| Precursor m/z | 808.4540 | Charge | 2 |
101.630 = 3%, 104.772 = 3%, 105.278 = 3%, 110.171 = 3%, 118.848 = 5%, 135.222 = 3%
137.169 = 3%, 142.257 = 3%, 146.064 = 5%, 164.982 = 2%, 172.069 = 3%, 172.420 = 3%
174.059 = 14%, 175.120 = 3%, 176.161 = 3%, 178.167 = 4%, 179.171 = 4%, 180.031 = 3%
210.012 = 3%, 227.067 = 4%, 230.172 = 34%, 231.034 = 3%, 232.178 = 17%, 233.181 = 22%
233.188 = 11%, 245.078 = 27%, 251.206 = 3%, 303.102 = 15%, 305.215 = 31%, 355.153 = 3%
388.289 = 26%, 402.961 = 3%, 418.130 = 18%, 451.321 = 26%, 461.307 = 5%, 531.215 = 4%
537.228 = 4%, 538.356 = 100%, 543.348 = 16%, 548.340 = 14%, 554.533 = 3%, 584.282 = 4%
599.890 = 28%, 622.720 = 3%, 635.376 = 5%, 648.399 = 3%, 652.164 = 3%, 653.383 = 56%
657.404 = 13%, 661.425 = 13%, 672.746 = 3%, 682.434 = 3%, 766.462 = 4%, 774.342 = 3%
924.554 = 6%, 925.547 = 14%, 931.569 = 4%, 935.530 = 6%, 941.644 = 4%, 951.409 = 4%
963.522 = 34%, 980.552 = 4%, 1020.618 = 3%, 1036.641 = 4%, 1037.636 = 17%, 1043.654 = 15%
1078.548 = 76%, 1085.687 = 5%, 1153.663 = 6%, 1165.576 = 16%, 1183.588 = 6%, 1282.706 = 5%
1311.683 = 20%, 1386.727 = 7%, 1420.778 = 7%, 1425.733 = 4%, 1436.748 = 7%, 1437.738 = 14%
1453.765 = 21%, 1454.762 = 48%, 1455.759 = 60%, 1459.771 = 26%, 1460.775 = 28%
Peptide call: [Acetyl]-MEDIK[TMTpro]DSK[TMTpro] (99%)
PTMs: acetylation on the N-terminus, a TMTpro tag on K5 and a TMTpro tag on K8 | Molecular formula: C57[13C]14H120N12[15N]4O23S | Monoisotopic mass: 1614.8784 Da | Mass error: +9.3 ppm | Matched intensity: 49% | Bonds covered: 7 of 7 | Source protein: Ectonucleoside triphosphate diphosphohydrolase 1 (Entpd1, P55772) | Taxon: Mus musculus | Order not shown by the fragments: none
Peak labels:
m/z 451.321: y(1)
m/z 538.356: y(2)
m/z 653.383: y(3)
m/z 1085.687: y(4)
m/z 543.348: y(4)^2
m/z 599.890: y(5)^2
m/z 657.404: y(6)^2
m/z 174.059: b(1)
m/z 303.102: b(2)
m/z 418.130: b(3)
m/z 531.215: b(4)
m/z 963.522: b(5)
m/z 1078.548: b(6)
m/z 1165.576: b(7)
m/z 635.376: y(3)-H2O
m/z 648.399: y(6)-H2O^2
m/z 146.064: a(1)
m/z 935.530: a(5)
m/z 227.067: int ED-H2O
m/z 245.078: int ED
m/z 548.340: int K[TMTpro]D
m/z 661.425: int DIK[TMTpro]
m/z 305.215: intact tag

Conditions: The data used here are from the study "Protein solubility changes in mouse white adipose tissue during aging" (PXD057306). The sample material stems from Mus musculus. Experimental condition: run type: fraction series; material: white adipose tissue; fraction: basic pH reverse phase fraction 19. Cleaved with trypsin. The spectra come from Q Exactive HF, and fragmentation was by HCD.